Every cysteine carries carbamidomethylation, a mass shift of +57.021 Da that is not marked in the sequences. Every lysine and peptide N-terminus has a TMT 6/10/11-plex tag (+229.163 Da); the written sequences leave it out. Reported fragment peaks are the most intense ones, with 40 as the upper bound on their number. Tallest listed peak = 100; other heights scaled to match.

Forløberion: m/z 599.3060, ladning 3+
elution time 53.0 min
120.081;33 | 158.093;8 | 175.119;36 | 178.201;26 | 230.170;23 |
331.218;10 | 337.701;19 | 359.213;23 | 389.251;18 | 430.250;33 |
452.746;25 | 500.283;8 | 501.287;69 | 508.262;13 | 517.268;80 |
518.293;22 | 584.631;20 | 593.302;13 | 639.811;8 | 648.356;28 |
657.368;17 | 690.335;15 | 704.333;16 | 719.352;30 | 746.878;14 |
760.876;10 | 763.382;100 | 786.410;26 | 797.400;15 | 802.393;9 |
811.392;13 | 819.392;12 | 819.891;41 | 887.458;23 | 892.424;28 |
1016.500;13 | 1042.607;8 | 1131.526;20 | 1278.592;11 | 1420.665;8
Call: EAAFDETERELTR - 99%
PTMs: only the fixed ones
Theoretical neutral mass: 1794.8951 Da
Mass error: +0.6 ppm
Backbone bonds with an ion: 11 of 12
From protein: Antiviral innate immune response receptor RIG-I (Rigi, Q6Q899)
Location: 577-589
Precursor neutral mass: 1794.896 Da
Order not shown by the fragments: T7-E8
Fragment assignments: 120.081: Imm-F, 158.093: y1-NH3, 175.119: y1, 230.170: cleaved tag, 331.218: a1, 337.701: y5 2+, 359.213: b1, 389.251: y3, 430.250: b2, 452.746: y7 2+, 500.283: y4-H2O, 501.287: b3, 508.262: y8-H2O 2+, 517.268: y8 2+, 518.293: y4, 593.302: precursor-H2O 3+, 639.811: b9 2+, 648.356: b4, 657.368: y5-NH3, 704.333: b10 2+, 719.352: y12 2+, 760.876: b11 2+, 763.382: b5, 786.410: y6-NH3, 802.393: b12-H2O 2+, 811.392: b12 2+, 887.458: y7-NH3, 892.424: b6, 1016.500: y8-NH3, 1131.526: y9-NH3, 1420.665: y12-NH3

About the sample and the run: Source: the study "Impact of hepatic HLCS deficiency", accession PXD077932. The sample was taken from Mus musculus. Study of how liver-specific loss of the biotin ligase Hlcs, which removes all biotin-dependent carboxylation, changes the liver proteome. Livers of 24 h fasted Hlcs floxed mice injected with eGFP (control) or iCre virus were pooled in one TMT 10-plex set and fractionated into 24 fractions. Sample conditions: run type: fraction series; material: liver; genotype: Hlcs floxed; time: 24 h fasted; tmt mix: eGFP-injected control and iCre-injected Hlcs liver knockout; fraction: 3. Enzyme used for proteolysis: trypsin. The fragmentation method was HCD, and the measurements were made on Orbitrap Fusion Lumos.